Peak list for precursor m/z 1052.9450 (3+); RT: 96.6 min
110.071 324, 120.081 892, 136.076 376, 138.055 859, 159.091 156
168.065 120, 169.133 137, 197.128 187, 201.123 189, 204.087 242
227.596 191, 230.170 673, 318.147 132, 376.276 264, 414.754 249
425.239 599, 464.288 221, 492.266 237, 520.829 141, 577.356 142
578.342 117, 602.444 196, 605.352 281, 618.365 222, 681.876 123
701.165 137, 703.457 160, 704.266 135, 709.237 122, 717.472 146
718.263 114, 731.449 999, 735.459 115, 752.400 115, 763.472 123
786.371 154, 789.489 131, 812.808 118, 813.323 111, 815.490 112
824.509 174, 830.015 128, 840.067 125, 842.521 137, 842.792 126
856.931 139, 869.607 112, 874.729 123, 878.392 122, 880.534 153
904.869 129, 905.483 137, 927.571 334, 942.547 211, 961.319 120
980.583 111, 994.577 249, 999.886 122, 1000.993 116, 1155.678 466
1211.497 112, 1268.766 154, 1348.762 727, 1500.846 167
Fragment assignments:
imm Y 136.076
whole tag 230.170
y(1) 376.276
int. PVLD 425.239
y(3) 602.444
b(4) 618.365
a(5) 703.457
y(4) 717.472
b(5) 731.449
y(5) 880.534
b(7) 927.571
y(6) 994.577
b(9) 1155.678
b(10) 1268.766
y(10) 1348.762
Proposed sequence: [TMT6plex]-ISTSLPVLDLIDAIQPGSINYDLLK[TMT6plex]
Match probability: 90%
Molecular formula: C139[13C]8H244N30[15N]2O43 | Matched intensity: 39% | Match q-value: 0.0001 | Taxon: Mus musculus

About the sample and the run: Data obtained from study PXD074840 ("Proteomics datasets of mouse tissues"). The origin of the sample is Mus musculus. The sample: strain: C57BL/6N; sex: male and female mixed in TMT set. Digested with trypsin. Fragmentation by HCD; spectra measured on Orbitrap Exploris 240.